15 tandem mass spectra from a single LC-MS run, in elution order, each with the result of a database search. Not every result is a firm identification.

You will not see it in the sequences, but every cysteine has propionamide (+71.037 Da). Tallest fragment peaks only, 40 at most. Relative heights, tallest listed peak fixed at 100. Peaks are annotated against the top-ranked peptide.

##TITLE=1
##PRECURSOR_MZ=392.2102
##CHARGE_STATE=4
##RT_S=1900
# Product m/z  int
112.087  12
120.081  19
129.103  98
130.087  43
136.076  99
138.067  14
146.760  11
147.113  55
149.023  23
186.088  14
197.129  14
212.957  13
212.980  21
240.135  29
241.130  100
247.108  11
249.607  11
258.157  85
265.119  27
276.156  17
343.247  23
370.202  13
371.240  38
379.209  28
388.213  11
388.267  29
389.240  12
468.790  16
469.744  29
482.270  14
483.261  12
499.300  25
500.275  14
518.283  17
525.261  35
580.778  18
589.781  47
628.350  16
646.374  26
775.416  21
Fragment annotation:
imm R-NH3 112.09
y1-H2O+ 129.10
y1-NH3+ 130.09
imm Y 136.08
y1+ 147.11
b2-NH3+ 241.13
b2+ 258.16
y2+ 276.16
a3+ 343.25
b3+ 371.24
y6-H2O++ 379.21
y6++ 388.21
y3+ 389.24
y7++ 469.74
b4-NH3+ 482.27
b4+ 499.30
y4-H2O+ 500.28
y4+ 518.28
y8-H2O++ 525.26
b9-NH3++ 580.78
y9-NH3++ 589.78
b5+ 628.35
y5+ 646.37
y6+ 775.42
Sequence: TRIQEYEKELEK
Chance of being right: 0.99
Other possibilities: n/a
Backbone bonds with an ion: 10 of 11 | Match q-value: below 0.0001 | Taxon: Bos taurus

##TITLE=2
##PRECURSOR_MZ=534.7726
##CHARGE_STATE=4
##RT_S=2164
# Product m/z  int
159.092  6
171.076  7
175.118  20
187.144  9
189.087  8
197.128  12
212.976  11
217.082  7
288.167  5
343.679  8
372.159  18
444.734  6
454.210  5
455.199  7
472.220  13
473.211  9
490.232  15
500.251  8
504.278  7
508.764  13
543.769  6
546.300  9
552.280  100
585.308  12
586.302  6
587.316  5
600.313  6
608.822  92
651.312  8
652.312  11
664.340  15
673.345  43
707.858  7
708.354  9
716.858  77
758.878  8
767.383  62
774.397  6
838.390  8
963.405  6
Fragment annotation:
int. TS-H2O 171.08
y1+ 175.12
int. TS 189.09
int. SE 217.08
b3-NH3+ 372.16
y7++ 444.73
b4-H2O+ 472.22
b4-NH3+ 473.21
b4+ 490.23
y8-NH3++ 500.25
y8++ 508.76
y9-NH3++ 543.77
y4+ 546.30
y9++ 552.28
b5-H2O+ 585.31
y10-NH3++ 600.31
y10++ 608.82
y11-H2O++ 664.34
y11++ 673.35
y12-H2O++ 707.86
y12-H2O++ isotope 708.35
y12++ 716.86
y13++ 767.38
Sequence: QLM(+15.99)TLTSELSQARDENKR
Chance of being right: 0.99
Other possibilities: n/a
Backbone bonds with an ion: 10 of 17 | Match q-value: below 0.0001 | Taxon: Bos taurus

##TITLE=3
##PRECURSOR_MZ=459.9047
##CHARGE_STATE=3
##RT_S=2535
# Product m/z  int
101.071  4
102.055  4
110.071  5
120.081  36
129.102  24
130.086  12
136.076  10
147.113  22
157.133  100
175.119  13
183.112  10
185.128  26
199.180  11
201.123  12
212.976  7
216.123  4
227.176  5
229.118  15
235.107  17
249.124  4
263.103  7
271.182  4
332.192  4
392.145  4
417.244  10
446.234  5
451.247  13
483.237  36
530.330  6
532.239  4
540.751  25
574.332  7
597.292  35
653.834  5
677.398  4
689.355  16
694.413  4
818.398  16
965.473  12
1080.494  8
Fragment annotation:
imm Q 101.07
imm E 102.06
imm F 120.08
y1-H2O+ 129.10
y1-NH3+ 130.09
y1+ 147.11
a2+ 157.13
b2+ 185.13
int. LL-CO 199.18
int. LD-CO 201.12
int. LL 227.18
int. LD 229.12
int. DF-CO 235.11
int. DF 263.10
y3+ 332.19
int. DFE 392.15
y4+ 446.23
y8++ 483.24
y9-NH3++ 532.24
y9++ 540.75
y5+ 574.33
y10++ 597.29
y11++ 653.83
b6+ 689.36
y7+ 818.40
y8+ 965.47
y9+ 1080.49
Sequence: ALLDFEDKNGQK
Chance of being right: 0.99
Other possibilities: n/a
Backbone bonds with an ion: 10 of 11 | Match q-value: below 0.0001 | Taxon: Bos taurus

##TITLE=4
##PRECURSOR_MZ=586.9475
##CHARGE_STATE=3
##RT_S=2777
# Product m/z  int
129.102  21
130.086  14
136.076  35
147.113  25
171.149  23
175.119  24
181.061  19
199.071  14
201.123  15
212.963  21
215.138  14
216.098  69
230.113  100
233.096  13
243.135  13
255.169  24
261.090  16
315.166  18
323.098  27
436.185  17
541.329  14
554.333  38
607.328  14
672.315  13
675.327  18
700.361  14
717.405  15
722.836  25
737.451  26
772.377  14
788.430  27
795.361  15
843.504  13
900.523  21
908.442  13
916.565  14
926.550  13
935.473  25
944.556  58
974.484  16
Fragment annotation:
y1-H2O+ 129.10
y1-NH3+ 130.09
imm Y 136.08
y1+ 147.11
b2-NH3+ 199.07
b2+ 216.10
b3+ 315.17
y10++ 672.32
y11++ 722.84
y12++ 772.38
y7+ 935.47
Sequence: SQVTNYMGIEWM(+15.99)RK
Chance of being right: 0.80
Other possibilities: SQVTNYM(+15.99)GIEWMRK (confidence 0.10)
The site of the modification is ambiguous.

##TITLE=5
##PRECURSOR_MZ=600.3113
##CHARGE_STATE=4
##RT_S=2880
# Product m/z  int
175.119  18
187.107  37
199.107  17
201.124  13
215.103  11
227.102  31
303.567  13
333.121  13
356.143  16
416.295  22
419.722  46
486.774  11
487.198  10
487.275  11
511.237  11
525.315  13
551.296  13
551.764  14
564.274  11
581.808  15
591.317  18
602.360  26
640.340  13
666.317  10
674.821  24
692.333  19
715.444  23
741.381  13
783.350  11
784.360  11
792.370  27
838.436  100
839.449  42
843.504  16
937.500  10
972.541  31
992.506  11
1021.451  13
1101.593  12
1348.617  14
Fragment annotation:
b4+ 333.12
y7++ 419.72
b6-H2O+ 487.20
b11++ 511.24
y4+ 525.32
b12-H2O++ 551.76
int. PTDIH 564.27
y5+ 640.34
b14-NH3++ 666.32
b14++ 674.82
int. PTDIHQ 692.33
y6+ 741.38
y7+ 838.44
y8+ 937.50
b11+ 1021.45
b14+ 1348.62
Sequence: AGGM(+15.99)ATTGKETVLDIVPTDIHQK
Chance of being right: 0.90
Other possibilities: n/a
Backbone bonds with an ion: 8 of 22 | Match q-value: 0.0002 | Taxon: Bos taurus

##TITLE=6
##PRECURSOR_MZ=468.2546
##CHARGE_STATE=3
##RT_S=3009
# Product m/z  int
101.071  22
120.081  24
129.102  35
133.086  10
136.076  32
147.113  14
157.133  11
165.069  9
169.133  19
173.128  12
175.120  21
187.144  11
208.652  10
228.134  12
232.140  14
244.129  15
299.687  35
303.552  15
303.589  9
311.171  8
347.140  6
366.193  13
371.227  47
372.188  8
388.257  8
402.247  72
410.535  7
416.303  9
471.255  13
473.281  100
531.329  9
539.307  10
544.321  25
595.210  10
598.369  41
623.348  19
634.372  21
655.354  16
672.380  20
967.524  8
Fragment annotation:
imm Q 101.07
y1+ 175.12
int. GLG 228.13
y2+ 232.14
b3+ 244.13
int. M(+15.99)QA 347.14
b4+ 372.19
y4+ 402.25
b5+ 471.26
y5+ 473.28
y6+ 544.32
y7-NH3+ 655.35
y7+ 672.38
Sequence: SGVQVLM(+15.99)QAAGLGR
Chance of being right: 0.99
Other possibilities: n/a
Backbone bonds with an ion: 9 of 13 | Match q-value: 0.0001 | Taxon: Bos taurus

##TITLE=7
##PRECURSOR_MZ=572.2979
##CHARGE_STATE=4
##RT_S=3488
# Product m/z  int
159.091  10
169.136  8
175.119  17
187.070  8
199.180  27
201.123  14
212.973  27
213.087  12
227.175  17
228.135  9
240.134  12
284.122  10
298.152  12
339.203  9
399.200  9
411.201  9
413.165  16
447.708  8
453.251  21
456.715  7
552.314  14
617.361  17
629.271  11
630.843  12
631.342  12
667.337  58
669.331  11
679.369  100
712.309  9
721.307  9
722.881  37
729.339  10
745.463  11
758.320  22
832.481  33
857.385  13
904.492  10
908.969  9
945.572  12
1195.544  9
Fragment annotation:
imm W 159.09
y1+ 175.12
int. DA 187.07
int. IL-CO 199.18
int. LS 201.12
int. PD 213.09
int. IL 227.18
int. NL 228.14
b2-NH3+ 240.13
int. PDA 284.12
b4-H2O+ 411.20
int. PDAE 413.17
y12+++ 453.25
b8-NH3++ 456.72
y5+ 617.36
y11++ 630.84
y11++ isotope 631.34
y12++ 679.37
b6-NH3+ 712.31
y13++ 722.88
b6+ 729.34
y6+ 745.46
y7+ 832.48
y8+ 945.57
b11-NH3+ 1195.54
Sequence: QKGDWNLSPDAEISKEILSR
Chance of being right: 0.90
Other possibilities: n/a
Backbone bonds with an ion: 9 of 19 | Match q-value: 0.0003 | Taxon: Bos taurus

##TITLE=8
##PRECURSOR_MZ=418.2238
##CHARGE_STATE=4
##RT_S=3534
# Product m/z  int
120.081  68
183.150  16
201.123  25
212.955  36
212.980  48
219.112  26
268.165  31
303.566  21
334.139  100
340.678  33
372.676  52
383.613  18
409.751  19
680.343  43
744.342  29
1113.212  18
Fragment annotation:
imm F 120.08
b2+ 219.11
int. PLG 268.17
b3+ 334.14
y6-CH4SO++ 340.68
y6++ 372.68
y6-CH4SO+ 680.34
y6+ 744.34
Sequence: FADIVPLGLPHM(+15.99)TSR
Chance of being right: 0.60
Other possibilities: n/a

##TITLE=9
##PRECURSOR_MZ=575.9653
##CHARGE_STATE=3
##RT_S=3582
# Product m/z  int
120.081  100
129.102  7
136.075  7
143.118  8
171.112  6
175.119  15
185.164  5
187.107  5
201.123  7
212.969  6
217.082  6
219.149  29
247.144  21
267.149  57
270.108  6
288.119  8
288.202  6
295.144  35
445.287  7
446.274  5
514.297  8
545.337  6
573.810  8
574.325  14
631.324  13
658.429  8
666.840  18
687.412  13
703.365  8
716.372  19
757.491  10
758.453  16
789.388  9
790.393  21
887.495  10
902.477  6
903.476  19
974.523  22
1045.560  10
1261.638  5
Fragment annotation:
imm F 120.08
int. VA-CO 143.12
int. VA 171.11
y1+ 175.12
int. DT 217.08
int. FV-CO 219.15
int. FV 247.14
a2+ 267.15
int. ADT-H2O 270.11
int. ADT 288.12
b2+ 295.14
y4+ 445.29
y11++ 573.81
y5+ 574.33
y12++ 631.32
y13++ 666.84
y6+ 687.41
y14++ 716.37
y7+ 758.45
y8+ 887.50
y9+ 974.52
y10+ 1045.56
y12+ 1261.64
Sequence: FFVADTASEALEAAKR
Chance of being right: 0.99
Other possibilities: n/a
Backbone bonds with an ion: 12 of 15 | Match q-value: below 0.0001 | Taxon: Bos taurus

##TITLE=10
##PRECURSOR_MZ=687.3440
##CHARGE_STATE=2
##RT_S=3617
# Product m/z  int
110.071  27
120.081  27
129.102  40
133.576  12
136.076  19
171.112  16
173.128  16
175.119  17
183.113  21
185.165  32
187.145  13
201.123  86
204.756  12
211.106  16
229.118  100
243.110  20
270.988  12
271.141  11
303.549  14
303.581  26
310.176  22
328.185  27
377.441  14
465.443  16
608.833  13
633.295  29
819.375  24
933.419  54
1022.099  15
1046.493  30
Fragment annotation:
imm H 110.07
imm F 120.08
a2+ 201.12
b2-H2O+ 211.11
b2+ 229.12
y2+ 243.11
b3-H2O+ 310.18
b3+ 328.19
y5+ 633.30
y6+ 819.38
y7+ 933.42
y8+ 1046.49
Sequence: EVVLNWFKDHS
Chance of being right: 0.99
Other possibilities: n/a
Backbone bonds with an ion: 6 of 10 | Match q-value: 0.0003 | Taxon: Bos taurus

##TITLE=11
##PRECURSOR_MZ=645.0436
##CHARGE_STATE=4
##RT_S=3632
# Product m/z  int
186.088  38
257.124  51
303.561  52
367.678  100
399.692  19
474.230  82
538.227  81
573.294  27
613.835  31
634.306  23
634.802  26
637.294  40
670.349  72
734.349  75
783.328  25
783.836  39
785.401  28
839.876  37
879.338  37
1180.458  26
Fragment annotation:
y6++ 367.68
y4-CH4SO+ 474.23
y4+ 538.23
y5+ 637.29
y6-CH4SO+ 670.35
y6+ 734.35
b13-H2O++ 783.33
b13-NH3++ 783.84
b14-H2O++ 839.88
b8-H2O+ 879.34
b10-H2O+ 1180.46
Sequence: EMAPHMAEWDQKELFPVDTM(+15.99)R
Chance of being right: 0.60
Other possibilities: n/a

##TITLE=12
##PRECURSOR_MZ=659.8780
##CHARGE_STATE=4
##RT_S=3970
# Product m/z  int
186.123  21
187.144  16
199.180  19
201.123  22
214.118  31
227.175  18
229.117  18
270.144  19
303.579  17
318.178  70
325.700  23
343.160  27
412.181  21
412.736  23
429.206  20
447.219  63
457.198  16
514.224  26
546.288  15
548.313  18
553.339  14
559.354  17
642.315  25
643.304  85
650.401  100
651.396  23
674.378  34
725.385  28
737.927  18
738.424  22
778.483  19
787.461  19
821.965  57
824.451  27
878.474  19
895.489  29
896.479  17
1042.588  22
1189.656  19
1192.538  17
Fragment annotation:
a2+ 199.18
b2+ 227.18
int. PAT 270.14
y6++ 325.70
int. FTY 412.18
y15+++ 548.31
y5+ 553.34
y6+ 650.40
b7+ 725.39
y13++ 737.93
y13++ isotope 738.42
y7+ 778.48
y15++ 821.97
b8+ 824.45
b9-NH3+ 878.47
b9+ 895.49
y9+ 1042.59
y10+ 1189.66
Sequence: LLAQQGNVAVPATLAFTYKPPAPLR
Chance of being right: 0.90
Other possibilities: n/a
Backbone bonds with an ion: 11 of 24 | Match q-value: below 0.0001 | Taxon: Bos taurus

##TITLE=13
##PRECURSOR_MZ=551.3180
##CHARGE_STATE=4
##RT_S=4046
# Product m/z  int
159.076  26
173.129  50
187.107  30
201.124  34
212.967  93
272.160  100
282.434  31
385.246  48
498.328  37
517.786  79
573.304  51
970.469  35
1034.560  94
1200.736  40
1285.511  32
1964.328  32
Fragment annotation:
int. SA 159.08
a2+ 173.13
b2+ 201.12
b3+ 272.16
b4+ 385.25
b5+ 498.33
y10++ 517.79
y11-NH3++ 573.30
y10+ 1034.56
Sequence: LSALILGTASLQPGGHTPDILK
Chance of being right: 0.60
Other possibilities: n/a

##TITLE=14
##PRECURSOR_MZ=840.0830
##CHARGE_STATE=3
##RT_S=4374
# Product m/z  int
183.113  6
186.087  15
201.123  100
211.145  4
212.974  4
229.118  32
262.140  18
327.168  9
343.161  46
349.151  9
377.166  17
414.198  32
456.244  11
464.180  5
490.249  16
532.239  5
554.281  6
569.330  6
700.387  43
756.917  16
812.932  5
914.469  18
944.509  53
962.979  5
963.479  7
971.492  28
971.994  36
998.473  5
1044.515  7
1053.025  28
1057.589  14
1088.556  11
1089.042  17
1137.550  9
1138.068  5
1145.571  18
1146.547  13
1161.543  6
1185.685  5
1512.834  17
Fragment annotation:
int. NA 186.09
a2+ 201.12
int. LP 211.15
b2+ 229.12
y2+ 262.14
b3+ 343.16
int. NAY 349.15
y3+ 377.17
b4+ 414.20
int. PTEK 456.24
int. YNGE 464.18
y4+ 490.25
int. PIIDD 554.28
int. PTEKL 569.33
y6+ 700.39
y13++ 756.92
y14-NH3++ 812.93
y16++ 914.47
y8+ 944.51
y17-NH3++ 962.98
y17-NH3++ isotope 963.48
y17++ 971.49
y17++ isotope 971.99
y18-NH3++ 1044.52
y18++ 1053.03
y9+ 1057.59
y20++ 1145.57
y10+ 1185.69
y13+ 1512.83
Sequence: DINAYNGEEPTEKLPFPIIDDK
Chance of being right: 0.99
Other possibilities: n/a
Backbone bonds with an ion: 13 of 21 | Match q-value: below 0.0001 | Taxon: Bos taurus

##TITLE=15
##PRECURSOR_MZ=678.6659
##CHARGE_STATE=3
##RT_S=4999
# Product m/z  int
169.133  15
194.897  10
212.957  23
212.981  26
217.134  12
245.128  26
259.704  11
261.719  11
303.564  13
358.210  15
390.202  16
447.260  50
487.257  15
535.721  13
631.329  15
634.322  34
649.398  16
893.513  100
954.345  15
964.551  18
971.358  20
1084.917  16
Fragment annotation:
int. PF-CO 217.13
int. PF 245.13
int. PFI 358.21
int. FIE 390.20
y7++ 447.26
int. PFIE 487.26
int. PFIEF 634.32
y5+ 649.40
y7+ 893.51
b8-NH3+ 954.35
y8+ 964.55
Sequence: FFDM(+15.99)WGGNVAPFIEFLK
Chance of being right: 0.90
Other possibilities: n/a
Backbone bonds with an ion: 3 of 16 | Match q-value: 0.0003 | Taxon: Bos taurus

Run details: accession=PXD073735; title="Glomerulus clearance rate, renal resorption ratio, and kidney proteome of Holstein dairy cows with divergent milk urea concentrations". organism=Bos taurus. Kidney cortex and medulla powder was lysed, separated by SDS-PAGE, and each lane cut into 10 slices for in-gel trypsin digestion. Peptides were run on EASY-nLC 1200 C18 nanoLC with a Q Exactive HF Orbitrap; slice data merged per animal. Experimental condition: strain: German Holstein; material: kidney cortex and medulla; medium: total mixed ration, 15% crude protein. Proteolysis was carried out with trypsin. Source instrument: Q Exactive HF.